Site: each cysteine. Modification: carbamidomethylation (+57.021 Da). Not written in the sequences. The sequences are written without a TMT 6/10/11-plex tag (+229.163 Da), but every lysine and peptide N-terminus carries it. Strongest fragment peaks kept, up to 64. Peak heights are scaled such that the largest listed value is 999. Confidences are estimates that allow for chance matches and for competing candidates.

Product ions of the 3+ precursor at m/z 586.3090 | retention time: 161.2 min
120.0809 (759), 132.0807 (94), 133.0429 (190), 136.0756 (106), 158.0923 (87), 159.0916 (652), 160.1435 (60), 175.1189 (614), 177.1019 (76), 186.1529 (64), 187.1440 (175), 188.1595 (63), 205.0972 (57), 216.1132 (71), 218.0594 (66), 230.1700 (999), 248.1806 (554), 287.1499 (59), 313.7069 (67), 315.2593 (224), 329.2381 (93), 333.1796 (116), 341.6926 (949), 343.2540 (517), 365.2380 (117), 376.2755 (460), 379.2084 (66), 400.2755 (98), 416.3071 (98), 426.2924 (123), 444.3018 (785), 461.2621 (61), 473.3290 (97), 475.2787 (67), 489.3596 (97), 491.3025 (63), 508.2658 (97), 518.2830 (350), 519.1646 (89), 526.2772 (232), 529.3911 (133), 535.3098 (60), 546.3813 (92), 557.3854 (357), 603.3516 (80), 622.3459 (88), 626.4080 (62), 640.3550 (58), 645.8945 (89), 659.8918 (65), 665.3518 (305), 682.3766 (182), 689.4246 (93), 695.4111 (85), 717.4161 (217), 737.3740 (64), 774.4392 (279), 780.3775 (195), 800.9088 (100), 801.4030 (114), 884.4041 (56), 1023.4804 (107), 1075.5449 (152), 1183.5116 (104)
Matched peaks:
y1	175.12
y4	535.31
y5	682.38
y5^2+	341.69
b1	343.25
b2	444.30
b3	557.39
b4	717.42
b5	774.44
b7	1075.54
y1-17	158.09
y3-17	461.26
y4-17	518.28
y5-17	665.35
y5-17^2+	333.18
y6-17	780.38
y8-17	1023.48
y9-17	1183.51
b2-18	426.29
a1	315.26
a2	416.31
a3	529.39
a4	689.42
internal FG-28	177.10
internal FG	205.10
internal CG	218.06
internal FGFR	508.27
internal CGWD	519.16
Imm-F	120.08
Imm-C(cam)	133.04
Imm-W	159.09
cleaved tag	230.17
Match: LTICGWDFGFRR
How sure: secure
Other contenders: none in contention
Modified residues: only the fixed ones | Formula: C78[13C]4H122N21[15N]O19S | Calculated monoisotopic mass: 1755.9082 Da | Error: -1.7 ppm | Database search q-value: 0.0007 | Protein: Hepatocyte growth factor receptor (MET, P08581) | Residues the ladder does not order: W6-D7, G9-R11

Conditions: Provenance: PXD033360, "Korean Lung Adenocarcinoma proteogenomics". The sample is from Homo sapiens. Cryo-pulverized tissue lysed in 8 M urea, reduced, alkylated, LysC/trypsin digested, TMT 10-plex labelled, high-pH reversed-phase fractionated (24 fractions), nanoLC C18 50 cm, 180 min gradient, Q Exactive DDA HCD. Digestion was done with trypsin. Acquired on Q Exactive with HCD.